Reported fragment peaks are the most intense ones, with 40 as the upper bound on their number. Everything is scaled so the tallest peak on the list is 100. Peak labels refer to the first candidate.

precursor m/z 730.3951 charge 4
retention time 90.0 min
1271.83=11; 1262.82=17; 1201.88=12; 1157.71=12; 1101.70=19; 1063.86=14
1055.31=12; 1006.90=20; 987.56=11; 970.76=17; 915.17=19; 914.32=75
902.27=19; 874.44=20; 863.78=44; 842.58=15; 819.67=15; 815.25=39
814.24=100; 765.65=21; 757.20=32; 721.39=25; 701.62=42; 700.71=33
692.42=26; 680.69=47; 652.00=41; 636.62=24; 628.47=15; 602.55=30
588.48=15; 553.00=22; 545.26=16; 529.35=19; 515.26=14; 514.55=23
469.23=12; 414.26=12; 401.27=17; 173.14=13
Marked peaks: 529.35 is y4; 628.47 is y5 +V; 842.58 is y7 +DV; 970.76 is y8 +K; 1101.70 is y9 +M; 1271.83 is y11 +AV; 636.62 is y11++; 700.71 is y12++ +Q; 757.20 is y13++ +L; 814.24 is y14++ +N; 863.78 is y15++ +V; 914.32 is y16++ +T; 1006.90 is y18++ +GQ; 1063.86 is y19++ +N; 414.26 is b4; 545.26 is b5 +M; 692.42 is b6 +F
Ranked matches:
1. LGDQMFTNGQTVNLQAVMKDVVLIRK - 0.99
Molecular formula: C127H216N36O38S2
Calculated monoisotopic mass: 2917.5518 Da
Mass error: -0.2 ppm
Intensity explained: 50%
Cleavages seen: 16 of 25
Protein: DNA-directed RNA polymerase I subunit RPA1 (POLR1A, O95602)
Location: 315-340
Measured neutral mass: 2917.551 Da
Order taken from the database: L1-Q4, G9-Q10, A16-V17, D20-V21, L23-K26

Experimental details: Taxon: Homo sapiens. Enzymatic digestion was performed using trypsin. The instrument in this experiment was Orbitrap Fusion; ions were fragmented by HCD. Fragment masses are of low resolution, good to about 0.5 m/z.